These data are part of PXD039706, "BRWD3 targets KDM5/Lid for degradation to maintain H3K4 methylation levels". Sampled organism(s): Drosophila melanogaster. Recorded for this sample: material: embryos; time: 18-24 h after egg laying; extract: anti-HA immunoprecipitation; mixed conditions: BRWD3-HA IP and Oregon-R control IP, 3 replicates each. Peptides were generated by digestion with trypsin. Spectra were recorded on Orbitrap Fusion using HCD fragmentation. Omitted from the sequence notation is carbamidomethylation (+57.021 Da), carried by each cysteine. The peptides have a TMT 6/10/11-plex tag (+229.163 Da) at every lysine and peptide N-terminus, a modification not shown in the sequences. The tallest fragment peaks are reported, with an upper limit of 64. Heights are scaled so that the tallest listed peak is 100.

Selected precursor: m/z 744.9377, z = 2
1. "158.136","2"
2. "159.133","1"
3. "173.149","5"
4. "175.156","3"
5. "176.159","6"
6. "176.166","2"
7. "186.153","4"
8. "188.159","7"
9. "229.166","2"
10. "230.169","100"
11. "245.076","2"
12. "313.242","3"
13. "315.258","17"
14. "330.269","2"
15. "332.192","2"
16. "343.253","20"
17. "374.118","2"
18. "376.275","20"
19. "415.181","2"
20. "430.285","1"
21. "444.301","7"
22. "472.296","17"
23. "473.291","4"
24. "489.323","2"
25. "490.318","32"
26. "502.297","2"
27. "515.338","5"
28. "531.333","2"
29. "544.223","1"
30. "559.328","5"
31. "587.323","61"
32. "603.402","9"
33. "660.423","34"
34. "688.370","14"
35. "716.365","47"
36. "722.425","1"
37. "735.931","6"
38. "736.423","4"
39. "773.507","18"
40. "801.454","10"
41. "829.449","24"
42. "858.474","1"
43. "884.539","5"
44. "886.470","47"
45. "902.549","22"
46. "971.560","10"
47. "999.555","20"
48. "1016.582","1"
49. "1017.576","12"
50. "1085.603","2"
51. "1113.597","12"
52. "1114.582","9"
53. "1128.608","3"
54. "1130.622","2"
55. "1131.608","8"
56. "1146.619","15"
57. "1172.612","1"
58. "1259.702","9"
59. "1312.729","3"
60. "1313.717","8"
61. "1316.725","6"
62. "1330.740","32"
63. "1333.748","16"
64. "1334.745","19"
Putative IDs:
* LEDELGINK, 99%
Calculated mass: 1487.8601 Da
Protein: Isoform Embryonic of Tropomyosin-2 (Tm2, P09491-2)
Species: Drosophila melanogaster
Measured neutral mass: 1487.861 Da
Annotated peaks: [(230.169, "cleaved tag"), (245.076, "int. ED"), (315.258, "a1"), (343.253, "b1"), (374.118, "int. EDE"), (376.275, "y1"), (415.181, "int. DELG"), (444.301, "a2"), (472.296, "b2"), (473.291, "y2-NH3"), (490.318, "y2"), (559.328, "a3"), (587.323, "b3"), (603.402, "y3"), (660.423, "y4"), (688.370, "a4"), (716.365, "b4"), (735.931, "precursor-H2O^2+"), (736.423, "precursor-NH3^2+"), (773.507, "y5"), (801.454, "a5"), (829.449, "b5"), (858.474, "a6"), (884.539, "y6-H2O"), (886.470, "b6"), (902.549, "y6"), (971.560, "a7"), (999.555, "b7"), (1017.576, "y7"), (1085.603, "a8"), (1113.597, "b8"), (1128.608, "y8-H2O"), (1146.619, "y8")]